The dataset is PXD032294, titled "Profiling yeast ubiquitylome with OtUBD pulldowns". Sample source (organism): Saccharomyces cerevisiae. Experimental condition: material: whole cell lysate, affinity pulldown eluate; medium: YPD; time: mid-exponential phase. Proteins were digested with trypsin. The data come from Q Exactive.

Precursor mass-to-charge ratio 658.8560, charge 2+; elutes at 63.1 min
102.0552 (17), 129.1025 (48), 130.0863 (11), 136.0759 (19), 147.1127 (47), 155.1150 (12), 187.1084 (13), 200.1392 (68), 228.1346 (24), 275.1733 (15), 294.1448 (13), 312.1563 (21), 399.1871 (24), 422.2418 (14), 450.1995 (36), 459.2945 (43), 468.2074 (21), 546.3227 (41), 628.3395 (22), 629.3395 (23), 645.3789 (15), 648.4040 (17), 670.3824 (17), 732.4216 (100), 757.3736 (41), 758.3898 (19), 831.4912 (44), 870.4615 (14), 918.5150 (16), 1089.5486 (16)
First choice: [Gln->pyro-Glu]-QSISSVSVSPSKK, 0.99
Mods: cyclisation to pyroglutamate on the N-terminus
Molecular formula: C56H97N15O21
Monoisotopic mass: 1315.6983 Da
Error: -0.7 ppm
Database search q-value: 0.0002
Organism: Saccharomyces cerevisiae
Annotation:
y7	732.4216
y1-18	129.1025
y1	147.1127
y8	831.4912
y4	459.2945
y5	546.3227
b4	399.1871
b5-18	468.2074
b3	312.1563
y9	918.5150
internal SV	187.1084
b3-18	294.1448
y1-17	130.0863